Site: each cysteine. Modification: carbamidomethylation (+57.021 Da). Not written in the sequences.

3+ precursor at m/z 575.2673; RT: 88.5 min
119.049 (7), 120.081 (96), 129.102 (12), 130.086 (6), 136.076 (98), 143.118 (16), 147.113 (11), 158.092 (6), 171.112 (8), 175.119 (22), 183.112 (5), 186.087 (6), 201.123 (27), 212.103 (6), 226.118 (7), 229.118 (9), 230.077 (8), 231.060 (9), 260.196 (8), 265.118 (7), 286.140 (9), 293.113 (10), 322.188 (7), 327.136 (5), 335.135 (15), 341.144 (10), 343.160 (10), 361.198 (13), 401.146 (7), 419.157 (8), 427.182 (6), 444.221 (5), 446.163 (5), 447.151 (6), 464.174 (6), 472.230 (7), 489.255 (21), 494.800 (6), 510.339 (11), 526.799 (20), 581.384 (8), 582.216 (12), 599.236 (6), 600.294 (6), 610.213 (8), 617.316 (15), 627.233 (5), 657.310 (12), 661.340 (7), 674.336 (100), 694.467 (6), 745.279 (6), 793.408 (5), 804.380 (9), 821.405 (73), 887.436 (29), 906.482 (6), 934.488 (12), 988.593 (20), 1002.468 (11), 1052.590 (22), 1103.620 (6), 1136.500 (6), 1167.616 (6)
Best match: YENGYYLFGQQWR
Posterior probability: 99%
Alternatives: none
Modified residues: none; Error: +0.6 ppm; Matched intensity: 58%; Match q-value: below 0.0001; Protein: Glucosyltransferase-SI (gtfC, P13470); Organism: Streptococcus mutans; Order taken from the database: Y1-E2, N3-G4
Identified fragments: y(5) = 674.336 | imm(Y) = 136.076 | imm(F) = 120.081 | y(6) = 821.405 | y(1) = 175.119 | y(3) = 489.255 | int(NGY) = 335.135 | y(4) = 617.316 | y(2) = 361.198 | y(5)-NH3 = 657.310 | y(7) = 934.488 | b(2) = 293.113 | y(6)-NH3 = 804.380 | b(5)-NH3 = 610.213 | y(3)-NH3 = 472.230 | a(2) = 265.118 | b(4)-NH3 = 447.151 | y(1)-NH3 = 158.092 | int(GQ) = 186.087 | b(4) = 464.174 | b(4)-H2O = 446.163 | b(5) = 627.233
Likely co-fragmented peptide: INDLTDPNM[Oxidation]LAHLLK, charge 3, m/z 575.31; its peaks: y(1) = 147.113 | y(2) = 260.196 | b(3) = 343.160 | y(4) = 510.339 | y(9) = 1052.590 | y(10) = 1167.616

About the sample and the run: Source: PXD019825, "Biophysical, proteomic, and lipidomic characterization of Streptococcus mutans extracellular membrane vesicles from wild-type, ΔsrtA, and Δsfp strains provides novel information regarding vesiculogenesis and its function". The biological material was derived from Streptococcus mutans serotype C. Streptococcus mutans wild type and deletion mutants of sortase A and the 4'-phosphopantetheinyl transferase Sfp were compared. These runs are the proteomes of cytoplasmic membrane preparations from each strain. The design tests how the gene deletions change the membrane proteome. Conditions of this sample: material: cytoplasmic membrane; medium: Terleckyj defined medium; genotype: srtA deletion. Proteins were proteolysed with trypsin. Spectra were acquired on Q Exactive HF.